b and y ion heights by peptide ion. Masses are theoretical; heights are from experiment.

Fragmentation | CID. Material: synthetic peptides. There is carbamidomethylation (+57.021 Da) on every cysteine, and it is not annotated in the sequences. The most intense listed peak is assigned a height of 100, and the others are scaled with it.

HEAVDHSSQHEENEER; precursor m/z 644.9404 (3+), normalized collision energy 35
219.111 ... 1 (b4++)
267.109 ... 26 (b2+)
274.127 ... 1 (y4++)
304.162 ... 22 (y2+)
338.146 ... 4 (b3+)
345.154 ... 4 (b6++)
388.670 ... 3 (b7++)
403.170 ... 1 (y6++)
432.186 ... 3 (b8++)
433.204 ... 2 (y3+)
437.214 ... 6 (b4+)
471.699 ... 14 (y7++)
496.215 ... 6 (b9++)
535.729 ... 1 (y8++)
547.247 ... 13 (y4+)
552.241 ... 44 (b5+)
564.745 ... 8 (b10++)
579.245 ... 4 (y9++)
622.761 ... 19 (y10++)
629.266 ... 18 (b11++)
676.290 ... 14 (y5+)
689.300 ... 8 (b6+)
691.290 ... 87 (y11++)
693.787 ... 6 (b12++)
748.803 ... 14 (y12++)
750.809 ... 4 (b13++)
776.332 ... 6 (b7+)
798.338 ... 16 (y13++)
805.332 ... 22 (y6+)
815.330 ... 33 (b14++)
833.856 ... 100 (y14++)
863.364 ... 1 (b8+)
879.851 ... 20 (b15++)
898.378 ... 48 (y15++)
942.391 ... 18 (y7+)
991.423 ... 7 (b9+)
1070.450 ... 4 (y8+)
1128.482 ... 1 (b10+)
1157.482 ... 6 (y9+)
1244.514 ... 3 (y10+)
1257.524 ... 1 (b11+)
1386.567 ... 1 (b12+)

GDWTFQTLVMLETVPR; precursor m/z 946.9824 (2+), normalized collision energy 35
272.172 ... 9 (y2+)
359.135 ... 1 (b3+)
371.240 ... 12 (y3+)
460.183 ... 4 (b4+)
472.288 ... 16 (y4+)
601.330 ... 37 (y5+)
607.251 ... 6 (b5+)
714.414 ... 26 (y6+)
717.395 ... 7 (y12++)
735.310 ... 7 (b6+)
767.919 ... 28 (y13++)
836.357 ... 10 (b7+)
845.455 ... 44 (y7+)
860.958 ... 9 (y14++)
918.472 ... 100 (y15++)
949.441 ... 6 (b8+)
1048.510 ... 26 (b9+)
1057.607 ... 12 (y9+)
1158.655 ... 17 (y10+)
1179.550 ... 22 (b10+)
1286.714 ... 14 (y11+)
1292.634 ... 20 (b11+)
1421.677 ... 14 (b12+)
1433.782 ... 5 (y12+)
1522.725 ... 13 (b13+)
1534.830 ... 3 (y13+)
1621.793 ... 13 (b14+)
1718.846 ... 6 (b15+)

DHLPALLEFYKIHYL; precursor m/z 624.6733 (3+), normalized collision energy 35
232.119 ... 1 (b4++)
253.093 ... 33 (b2+)
273.158 ... 1 (y4++)
295.165 ... 12 (y2+)
324.179 ... 2 (b6++)
337.205 ... 1 (y5++)
366.177 ... 38 (b3+)
380.721 ... 2 (b7++)
418.737 ... 4 (y6++)
432.224 ... 8 (y3+)
445.243 ... 4 (b8++)
463.230 ... 1 (b4+)
492.271 ... 12 (y7++)
518.777 ... 4 (b9++)
534.267 ... 10 (b5+)
545.308 ... 11 (y4+)
556.792 ... 7 (y8++)
600.308 ... 5 (b10++)
613.334 ... 31 (y9++)
647.351 ... 14 (b6+)
664.356 ... 3 (b11++)
669.876 ... 4 (y10++)
673.403 ... 8 (y5+)
705.395 ... 6 (y11++)
720.898 ... 7 (b12++)
753.921 ... 100 (y12++)
760.435 ... 9 (b7+)
789.427 ... 28 (b13++)
810.463 ... 78 (y13++)
836.466 ... 13 (y6+)
870.959 ... 12 (b14++)
878.993 ... 1 (y14++)
889.478 ... 11 (b8+)
983.535 ... 10 (y7+)
1036.546 ... 5 (b9+)
1112.578 ... 7 (y8+)
1199.609 ... 2 (b10+)
1225.662 ... 3 (y9+)
1327.704 ... 1 (b11+)
1338.746 ... 1 (y10+)
1409.783 ... 1 (y11+)
1440.789 ... 1 (b12+)

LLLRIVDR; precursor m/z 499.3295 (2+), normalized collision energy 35
175.119 ... 41 (y1+)
227.175 ... 6 (b2+)
290.146 ... 3 (y2+)
305.226 ... 1 (b5++)
329.703 ... 1 (y5++)
340.259 ... 1 (b3+)
354.760 ... 1 (b6++)
386.245 ... 4 (y6++)
389.214 ... 4 (y3+)
412.274 ... 1 (b7++)
442.787 ... 3 (y7++)
502.298 ... 2 (y4+)
609.445 ... 2 (b5+)
658.399 ... 1 (y5+)
708.513 ... 7 (b6+)
771.484 ... 1 (y6+)
823.540 ... 100 (b7+)
884.568 ... 1 (y7+)

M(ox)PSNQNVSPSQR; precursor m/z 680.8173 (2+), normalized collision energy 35
245.095 ... 5 (b2+)
303.178 ... 1 (y2+)
332.127 ... 1 (b3+)
337.185 ... 1 (y6++)
390.210 ... 2 (y3+)
394.206 ... 1 (y7++)
446.170 ... 2 (b4+)
458.236 ... 1 (y8++)
487.262 ... 59 (y4+)
515.257 ... 1 (y9++)
558.773 ... 3 (y10++)
574.229 ... 100 (b5+)
574.294 ... 100 (y5+)
607.300 ... 6 (y11++)
673.363 ... 23 (y6+)
688.272 ... 1 (b6+)
787.340 ... 34 (b7+)
787.406 ... 34 (y7+)
874.372 ... 11 (b8+)
915.464 ... 8 (y8+)
971.425 ... 1 (b9+)
1029.507 ... 11 (y9+)
1058.457 ... 1 (b10+)
1116.539 ... 9 (y10+)
1186.516 ... 2 (b11+)
1213.592 ... 2 (y11+)

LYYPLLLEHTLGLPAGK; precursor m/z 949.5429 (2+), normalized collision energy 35
275.171 ... 1 (y3+)
277.155 ... 2 (b2+)
372.224 ... 54 (y4+)
440.218 ... 4 (b3+)
447.264 ... 1 (y9++)
485.308 ... 7 (y5+)
511.785 ... 1 (y10++)
537.271 ... 2 (b4+)
542.330 ... 17 (y6+)
568.327 ... 3 (y11++)
622.340 ... 5 (b10++)
624.869 ... 3 (y12++)
650.355 ... 9 (b5+)
655.414 ... 10 (y7+)
681.411 ... 3 (y13++)
707.392 ... 3 (b12++)
729.938 ... 82 (y14++)
756.461 ... 21 (y8+)
763.439 ... 21 (b6+)
811.469 ... 100 (y15++)
812.461 ... 20 (b14++)
876.490 ... 17 (b16++)
876.523 ... 17 (b7+)
893.520 ... 39 (y9+)
1005.566 ... 12 (b8+)
1022.563 ... 41 (y10+)
1135.647 ... 48 (y11+)
1142.625 ... 10 (b9+)
1243.672 ... 10 (b10+)
1248.731 ... 20 (y12+)
1356.756 ... 17 (b11+)
1361.815 ... 6 (y13+)
1413.778 ... 15 (b12+)
1458.868 ... 33 (y14+)
1526.862 ... 80 (b13+)
1621.931 ... 2 (y15+)
1694.952 ... 4 (b15+)
1751.973 ... 3 (b16+)
1784.995 ... 1 (y16+)

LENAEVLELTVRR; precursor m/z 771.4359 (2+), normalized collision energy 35
243.134 ... 6 (b2+)
331.220 ... 3 (y2+)
357.177 ... 6 (b3+)
387.235 ... 2 (y6++)
428.214 ... 7 (b4+)
430.288 ... 3 (y3+)
493.311 ... 27 (y8++)
531.336 ... 7 (y4+)
557.257 ... 8 (b5+)
593.351 ... 17 (y10++)
644.420 ... 38 (y5+)
650.373 ... 100 (y11++)
656.325 ... 14 (b6+)
684.380 ... 5 (b12++)
714.894 ... 13 (y12++)
886.547 ... 12 (y7+)
898.452 ... 8 (b8+)
985.615 ... 8 (y8+)
1011.536 ... 4 (b9+)
1112.583 ... 2 (b10+)
1114.658 ... 3 (y9+)
1185.695 ... 1 (y10+)
1211.652 ... 1 (b11+)
1299.738 ... 1 (y11+)
1367.753 ... 34 (b12+)

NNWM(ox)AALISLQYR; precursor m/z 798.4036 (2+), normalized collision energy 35
229.093 ... 1 (b2+)
338.182 ... 9 (y2+)
390.224 ... 1 (y6++)
415.172 ... 8 (b3+)
466.241 ... 18 (y3+)
482.285 ... 1 (y8++)
562.208 ... 8 (b4+)
579.325 ... 19 (y4+)
591.321 ... 1 (y10++)
633.245 ... 9 (b5+)
666.357 ... 100 (y5+)
684.361 ... 22 (y11++)
704.282 ... 13 (b6+)
741.382 ... 5 (y12++)
779.441 ... 51 (y6+)
817.366 ... 13 (b7+)
892.525 ... 32 (y7+)
930.450 ... 41 (b8+)
963.562 ... 22 (y8+)
1017.482 ... 9 (b9+)
1034.599 ... 21 (y9+)
1130.566 ... 5 (b10+)
1181.635 ... 20 (y10+)
1258.625 ... 6 (b11+)
1367.714 ... 5 (y11+)
1421.688 ... 3 (b12+)
1481.757 ... 1 (y12+)

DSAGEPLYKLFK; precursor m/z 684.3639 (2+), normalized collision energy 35
203.066 ... 1 (b2+)
274.103 ... 1 (b3+)
294.181 ... 4 (y2+)
331.125 ... 4 (b4+)
406.257 ... 1 (y6++)
407.265 ... 6 (y3+)
454.784 ... 10 (y7++)
460.167 ... 10 (b5+)
481.235 ... 1 (b9++)
519.305 ... 1 (y8++)
535.360 ... 5 (y4+)
537.777 ... 1 (b10++)
547.816 ... 13 (y9++)
557.220 ... 1 (b6+)
583.334 ... 24 (y10++)
626.850 ... 26 (y11++)
670.304 ... 2 (b7+)
698.424 ... 5 (y5+)
811.508 ... 2 (y6+)
833.368 ... 4 (b8+)
908.560 ... 100 (y7+)
961.463 ... 1 (b9+)
1037.603 ... 5 (y8+)
1074.547 ... 7 (b10+)
1094.625 ... 10 (y9+)
1165.662 ... 1 (y10+)
1221.615 ... 6 (b11+)

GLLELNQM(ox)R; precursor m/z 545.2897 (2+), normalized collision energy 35
171.113 ... 5 (b2+)
175.119 ... 7 (y1+)
282.632 ... 1 (y4++)
284.197 ... 24 (b3+)
322.154 ... 22 (y2+)
339.174 ... 2 (y5++)
403.695 ... 6 (y6++)
413.239 ... 35 (b4+)
450.213 ... 35 (y3+)
460.237 ... 100 (y7++)
526.324 ... 49 (b5+)
564.256 ... 99 (y4+)
640.366 ... 11 (b6+)
677.340 ... 85 (y5+)
768.425 ... 10 (b7+)
806.383 ... 78 (y6+)
915.460 ... 8 (b8+)
919.467 ... 12 (y7+)